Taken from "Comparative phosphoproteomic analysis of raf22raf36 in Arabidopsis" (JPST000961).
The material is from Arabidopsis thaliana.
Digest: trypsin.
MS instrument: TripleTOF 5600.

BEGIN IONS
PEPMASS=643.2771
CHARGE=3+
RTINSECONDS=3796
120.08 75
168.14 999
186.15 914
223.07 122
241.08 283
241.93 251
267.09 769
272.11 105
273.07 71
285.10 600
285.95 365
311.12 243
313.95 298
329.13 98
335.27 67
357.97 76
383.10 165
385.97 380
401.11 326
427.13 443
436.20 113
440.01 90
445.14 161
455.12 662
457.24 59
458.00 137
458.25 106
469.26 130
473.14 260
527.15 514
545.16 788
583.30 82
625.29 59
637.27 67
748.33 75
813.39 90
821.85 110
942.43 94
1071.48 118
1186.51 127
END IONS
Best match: DGLM(ox)ATHDEETENFFR (0.90)
Precursor error: +2.1 ppm | Explained intensity: 9% | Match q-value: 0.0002 | Observed mass: 1926.809 Da | Residues whose order the peaks leave open: D1-L3, A5-H7, T11-E12, F14-R16
Peak assignments:
ion	m/z
imm(F)	120.08
y3	469.26
y4	583.30
p-H2O^3	637.27
y12^2	748.33
y6	813.39
y13^2	821.85
y7	942.43
y8	1071.48
y9	1186.51